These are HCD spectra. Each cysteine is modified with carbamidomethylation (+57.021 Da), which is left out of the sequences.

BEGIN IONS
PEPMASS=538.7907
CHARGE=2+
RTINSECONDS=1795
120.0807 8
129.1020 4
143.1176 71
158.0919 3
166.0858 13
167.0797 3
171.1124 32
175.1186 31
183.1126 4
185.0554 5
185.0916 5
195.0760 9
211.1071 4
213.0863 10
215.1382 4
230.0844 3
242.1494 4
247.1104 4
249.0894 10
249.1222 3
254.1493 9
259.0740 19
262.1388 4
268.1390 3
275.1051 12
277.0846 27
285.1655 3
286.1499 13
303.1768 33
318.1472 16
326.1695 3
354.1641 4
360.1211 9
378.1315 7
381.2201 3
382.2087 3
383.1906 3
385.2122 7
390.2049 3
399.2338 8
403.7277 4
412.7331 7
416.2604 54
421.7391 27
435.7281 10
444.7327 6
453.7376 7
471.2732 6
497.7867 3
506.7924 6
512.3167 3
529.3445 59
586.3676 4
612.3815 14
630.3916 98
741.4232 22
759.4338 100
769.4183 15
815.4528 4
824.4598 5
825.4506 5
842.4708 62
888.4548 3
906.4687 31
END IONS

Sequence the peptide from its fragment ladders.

A neutral mass of 1075.567 Da follows from the precursor at m/z 538.7907 with charge 2+.

We read the y series from the C-terminus, starting from water plus a proton (19.018):
y1 175.1186: +156.1008 = R
y2 303.1768: +128.0582 = Q
y3 416.2604: +113.0836 = L/I
y4 529.3445: +113.0841 = L/I
y5 630.3916: +101.0471 = T
y6 759.4338: +129.0422 = E
y7 906.4687: +147.0349 = M(+15.99)
From: last y ion; to: whole peptide (MH+); difference: 170.11 = tentatively A + V, or G + L/I, order unknown

Reading the b ions from the N-terminus, with a proton (1.007) as the start:
b2 171.1124: +170.1051 = tentatively A + V, or G + L/I, order unknown
b3 318.1472: +147.0348 = M(+15.99)

So far the sequence reads {170.1051}M[Oxidation]ETLLQR, with masses in place of the unread parts. Each L may be isoleucine.

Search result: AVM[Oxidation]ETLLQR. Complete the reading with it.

170.1051 = AV (calculated 170.106)
Calculated mass 1075.570 Da; observed 1075.567 Da.

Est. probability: 99%
Identified fragments: 175.1186 = y1; 303.1768 = y2; 416.2604 = y3; 529.3445 = y4; 630.3916 = y5; 759.4338 = y6; 906.4687 = y7; 453.7376 = y7^2+; 171.1124 = b2; 318.1472 = b3; 158.0919 = y1-17; 285.1655 = y2-18; 286.1499 = y2-17; 399.2338 = y3-17; 512.3167 = y4-17; 612.3815 = y5-18; 741.4232 = y6-18; 842.4708 = y7-64; 888.4548 = y7-18; 421.7391 = y7-64^2+; 444.7327 = y7-18^2+; 254.1493 = b3-64; 383.1906 = b4-64; 143.1176 = a2; 506.7924 = prec-64^2+; 215.1382 = internal TL; 242.1494 = internal LQ; 247.1104 = internal VM[Oxidation]; 249.0894 = internal M[Oxidation]E-28; 259.0740 = internal M[Oxidation]E-18; 277.0846 = internal M[Oxidation]E; 360.1211 = internal M[Oxidation]ET-18; 378.1315 = internal M[Oxidation]ET